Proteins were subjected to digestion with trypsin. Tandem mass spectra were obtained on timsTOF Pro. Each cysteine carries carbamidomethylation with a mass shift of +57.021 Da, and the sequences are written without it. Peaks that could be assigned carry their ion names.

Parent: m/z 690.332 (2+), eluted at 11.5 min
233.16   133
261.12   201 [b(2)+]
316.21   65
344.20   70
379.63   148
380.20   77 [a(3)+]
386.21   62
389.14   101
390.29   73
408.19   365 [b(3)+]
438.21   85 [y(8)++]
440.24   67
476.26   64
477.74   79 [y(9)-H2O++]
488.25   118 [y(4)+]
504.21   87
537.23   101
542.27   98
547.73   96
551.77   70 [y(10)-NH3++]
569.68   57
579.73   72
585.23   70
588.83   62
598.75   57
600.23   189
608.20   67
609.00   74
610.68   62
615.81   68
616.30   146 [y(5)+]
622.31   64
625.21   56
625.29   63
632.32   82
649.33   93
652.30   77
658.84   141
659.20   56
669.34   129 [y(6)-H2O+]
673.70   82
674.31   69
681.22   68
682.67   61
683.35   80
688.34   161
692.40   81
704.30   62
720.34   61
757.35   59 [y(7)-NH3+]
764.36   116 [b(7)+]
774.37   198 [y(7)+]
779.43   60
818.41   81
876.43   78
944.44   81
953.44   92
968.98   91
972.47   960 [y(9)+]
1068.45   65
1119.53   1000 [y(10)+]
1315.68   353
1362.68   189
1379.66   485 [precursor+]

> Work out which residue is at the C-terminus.
Arginine [R].

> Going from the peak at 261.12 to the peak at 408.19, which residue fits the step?
Between the peaks lies a gap of 147.07, matching phenylalanine (F), for which the residue mass is 147.07.

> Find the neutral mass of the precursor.
Take the m/z, subtract 1.00728, multiply what remains by 2, and you get 1378.649 Da.

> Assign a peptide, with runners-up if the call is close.
M[+15.9949]LFPTSAQESPR
Chance of being right: 0.99
Other candidates: none in contention